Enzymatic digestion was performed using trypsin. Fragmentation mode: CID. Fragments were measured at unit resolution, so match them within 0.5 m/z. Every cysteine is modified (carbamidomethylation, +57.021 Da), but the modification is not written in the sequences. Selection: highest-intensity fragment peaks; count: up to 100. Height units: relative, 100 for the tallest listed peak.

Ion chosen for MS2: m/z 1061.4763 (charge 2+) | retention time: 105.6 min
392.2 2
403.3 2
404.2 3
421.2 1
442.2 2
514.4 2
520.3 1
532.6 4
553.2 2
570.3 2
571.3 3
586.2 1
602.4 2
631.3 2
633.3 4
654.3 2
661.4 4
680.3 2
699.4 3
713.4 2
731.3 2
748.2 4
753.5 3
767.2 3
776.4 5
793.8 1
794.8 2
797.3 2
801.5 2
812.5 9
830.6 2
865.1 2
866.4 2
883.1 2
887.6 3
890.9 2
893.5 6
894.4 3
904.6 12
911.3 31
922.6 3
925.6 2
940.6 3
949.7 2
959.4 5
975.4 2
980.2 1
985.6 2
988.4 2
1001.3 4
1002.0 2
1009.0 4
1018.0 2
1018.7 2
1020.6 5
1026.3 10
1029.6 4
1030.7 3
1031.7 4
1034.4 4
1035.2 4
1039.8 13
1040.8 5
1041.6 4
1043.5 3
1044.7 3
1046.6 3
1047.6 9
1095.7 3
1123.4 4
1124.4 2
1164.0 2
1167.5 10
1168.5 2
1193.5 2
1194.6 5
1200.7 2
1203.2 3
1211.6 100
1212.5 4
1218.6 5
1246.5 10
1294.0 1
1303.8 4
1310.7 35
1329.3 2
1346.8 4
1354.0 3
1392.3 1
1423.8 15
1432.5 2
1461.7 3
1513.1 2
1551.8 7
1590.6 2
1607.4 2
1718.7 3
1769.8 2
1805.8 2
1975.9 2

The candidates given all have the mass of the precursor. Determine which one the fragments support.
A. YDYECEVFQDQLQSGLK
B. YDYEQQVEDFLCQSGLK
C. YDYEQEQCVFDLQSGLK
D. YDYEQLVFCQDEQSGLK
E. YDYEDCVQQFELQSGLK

D, peptide YDYEQLVFCQDEQSGLK.

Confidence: 99%
Matched peaks: y4 (404.2), b4 (571.3), y6 (661.4), b5 (699.4), y7 (776.4), b6 (812.5), b7-H2O (893.5), y8 (904.6), b7 (911.3), y15 2+ (922.6), y9-H2O (1046.6), y9-NH3 (1047.6), y10-NH3 (1194.6), y10 (1211.6), y10 iso1 (1212.5), b9 (1218.6), y11 (1310.7), b10 (1346.8), y12 (1423.8), b11 (1461.7), y13 (1551.8), b12 (1590.6), b13 (1718.7), b14 (1805.8), b16 (1975.9)